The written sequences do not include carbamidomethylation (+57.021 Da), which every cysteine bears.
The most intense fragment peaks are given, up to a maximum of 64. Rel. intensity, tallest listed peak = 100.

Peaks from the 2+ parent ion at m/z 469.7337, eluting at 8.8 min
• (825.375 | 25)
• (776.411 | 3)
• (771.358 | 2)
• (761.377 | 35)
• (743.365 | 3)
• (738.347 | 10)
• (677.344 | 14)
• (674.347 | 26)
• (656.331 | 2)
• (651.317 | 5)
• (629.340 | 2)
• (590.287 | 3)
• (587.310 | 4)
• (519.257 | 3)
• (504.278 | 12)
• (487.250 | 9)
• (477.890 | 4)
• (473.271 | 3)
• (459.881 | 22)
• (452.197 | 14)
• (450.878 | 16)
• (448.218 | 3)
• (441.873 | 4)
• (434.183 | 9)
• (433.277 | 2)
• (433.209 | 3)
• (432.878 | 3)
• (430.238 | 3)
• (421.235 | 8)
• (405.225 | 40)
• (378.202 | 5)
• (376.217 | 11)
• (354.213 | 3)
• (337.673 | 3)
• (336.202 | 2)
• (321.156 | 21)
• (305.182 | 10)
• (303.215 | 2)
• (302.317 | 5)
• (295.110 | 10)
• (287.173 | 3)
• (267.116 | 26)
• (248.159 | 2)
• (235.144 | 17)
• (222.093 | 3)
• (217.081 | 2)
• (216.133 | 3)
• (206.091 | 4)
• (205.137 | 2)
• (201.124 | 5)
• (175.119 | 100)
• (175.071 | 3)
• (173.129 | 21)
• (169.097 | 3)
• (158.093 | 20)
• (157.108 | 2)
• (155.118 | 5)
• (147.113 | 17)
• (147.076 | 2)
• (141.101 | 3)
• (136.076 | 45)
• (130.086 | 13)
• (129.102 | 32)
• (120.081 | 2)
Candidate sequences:
  LSSM[Oxidation]QAGTK | 0.99
Modified residues: oxidation on M4
Error: -1.1 ppm
Intensity explained: 34%
From protein: Transcobalamin-2 (Tcn2, O88968)
Location: 60-68
Observed mass: 937.453 Da
Assignments:
y1-H2O	129.102
y1-NH3	130.086
y1	147.113
a2	173.129
b2	201.124
y2	248.159
y3-H2O	287.173
y3	305.182
y4	376.217
y5-NH3	487.250
y5	504.278
y6	651.317
y7-CH4SO	674.347
y7	738.347
y8-CH4SO	761.377
y8	825.375

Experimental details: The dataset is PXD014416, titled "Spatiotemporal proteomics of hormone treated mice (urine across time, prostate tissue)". Species: Mus musculus. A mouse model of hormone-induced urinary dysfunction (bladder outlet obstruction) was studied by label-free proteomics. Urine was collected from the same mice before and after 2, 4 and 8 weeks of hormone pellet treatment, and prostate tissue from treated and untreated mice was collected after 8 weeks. The sample: material: prostate; treatment: untreated; time: 8 weeks. The enzyme used for digestion was trypsin. Instrument = Q Exactive; fragmentation = HCD.